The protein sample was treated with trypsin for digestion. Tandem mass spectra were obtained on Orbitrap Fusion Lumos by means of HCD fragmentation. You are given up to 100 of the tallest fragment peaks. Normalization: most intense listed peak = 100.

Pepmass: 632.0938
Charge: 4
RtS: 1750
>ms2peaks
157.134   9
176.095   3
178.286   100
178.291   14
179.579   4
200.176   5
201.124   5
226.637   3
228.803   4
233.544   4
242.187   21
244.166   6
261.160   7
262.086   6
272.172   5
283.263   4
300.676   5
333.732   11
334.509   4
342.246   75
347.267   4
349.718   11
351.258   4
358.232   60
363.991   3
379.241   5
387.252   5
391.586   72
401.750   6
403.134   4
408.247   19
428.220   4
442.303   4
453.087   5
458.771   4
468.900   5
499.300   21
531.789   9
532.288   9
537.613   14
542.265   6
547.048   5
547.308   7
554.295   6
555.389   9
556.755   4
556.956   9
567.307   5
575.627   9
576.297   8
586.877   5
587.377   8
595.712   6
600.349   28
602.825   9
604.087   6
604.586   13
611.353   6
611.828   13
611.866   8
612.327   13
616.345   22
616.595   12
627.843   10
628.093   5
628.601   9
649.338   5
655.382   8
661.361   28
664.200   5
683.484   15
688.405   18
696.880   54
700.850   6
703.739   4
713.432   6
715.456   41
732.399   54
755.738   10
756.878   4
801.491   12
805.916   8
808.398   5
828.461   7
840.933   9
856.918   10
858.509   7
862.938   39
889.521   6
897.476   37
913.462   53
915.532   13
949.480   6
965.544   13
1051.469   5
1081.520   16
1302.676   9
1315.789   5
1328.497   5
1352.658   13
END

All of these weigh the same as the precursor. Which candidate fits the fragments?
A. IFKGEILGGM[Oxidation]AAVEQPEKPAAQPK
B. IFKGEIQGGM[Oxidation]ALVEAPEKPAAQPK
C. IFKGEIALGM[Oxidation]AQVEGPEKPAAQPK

The answer is A, IFKGEILGGM[Oxidation]AAVEQPEKPAAQPK. Matched b and y ions stand at 21 for A, 6 for B and 7 for C.

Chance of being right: 99%
What each peak is: 244.166 y2+; 611.353 y6+; 965.544 y9+; 547.308 y10++; 611.828 y11++; 661.361 y12++; 696.880 y13++; 732.399 y14++; 805.916 y15++; 537.613 y15+++; 862.938 y17++; 575.627 y17+++; 755.738 y22+++; 261.160 b2+; 688.405 b6+; 801.491 b7+; 858.509 b8+; 915.532 b9+; 531.789 b10++; 567.307 b11++; 602.825 b12++; 627.843 precursor-NH3++++; 262.086 int(GGM[Oxidation]); 532.288 b10++ M+1; 612.327 y11++ M+1; 628.093 precursor-NH3++++ M+1